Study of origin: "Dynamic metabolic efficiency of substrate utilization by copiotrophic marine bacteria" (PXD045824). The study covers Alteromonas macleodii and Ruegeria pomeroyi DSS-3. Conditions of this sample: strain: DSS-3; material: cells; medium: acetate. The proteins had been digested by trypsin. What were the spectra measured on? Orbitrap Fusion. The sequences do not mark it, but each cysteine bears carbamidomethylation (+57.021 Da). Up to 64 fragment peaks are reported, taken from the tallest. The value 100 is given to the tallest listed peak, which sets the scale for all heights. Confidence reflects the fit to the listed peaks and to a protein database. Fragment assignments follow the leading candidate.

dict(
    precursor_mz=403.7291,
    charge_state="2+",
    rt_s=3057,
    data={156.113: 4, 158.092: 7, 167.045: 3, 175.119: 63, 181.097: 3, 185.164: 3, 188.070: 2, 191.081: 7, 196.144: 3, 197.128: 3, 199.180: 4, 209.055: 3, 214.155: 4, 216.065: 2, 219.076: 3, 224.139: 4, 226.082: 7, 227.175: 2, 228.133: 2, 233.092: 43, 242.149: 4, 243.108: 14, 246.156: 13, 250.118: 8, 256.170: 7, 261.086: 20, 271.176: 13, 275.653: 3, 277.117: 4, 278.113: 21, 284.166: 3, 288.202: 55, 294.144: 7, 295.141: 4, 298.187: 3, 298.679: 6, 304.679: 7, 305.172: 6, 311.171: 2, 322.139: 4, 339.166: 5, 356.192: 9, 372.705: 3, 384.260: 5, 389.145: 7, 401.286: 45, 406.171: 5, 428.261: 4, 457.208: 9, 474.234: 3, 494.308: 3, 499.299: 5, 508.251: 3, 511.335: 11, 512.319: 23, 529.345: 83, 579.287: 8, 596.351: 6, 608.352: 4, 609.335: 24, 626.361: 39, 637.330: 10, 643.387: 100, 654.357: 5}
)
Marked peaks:
175.119: y1
288.202: y2
401.286: y3
529.345: y5
643.387: y6
278.113: b2
406.171: b4
158.092: y1-NH3
271.176: y2-NH3
384.260: y3-NH3
512.319: y5-NH3
626.361: y6-NH3
261.086: b2-NH3
389.145: b4-NH3
250.118: a2
199.180: int(LL-CO)
227.175: int(LL)
242.149: int(AGL)
243.108: int(NAG)
356.192: int(NAGL)
Best hit: YNAGLLR
Certainty: 0.75
Alternatives: none found
Neutral mass: 805.444 Da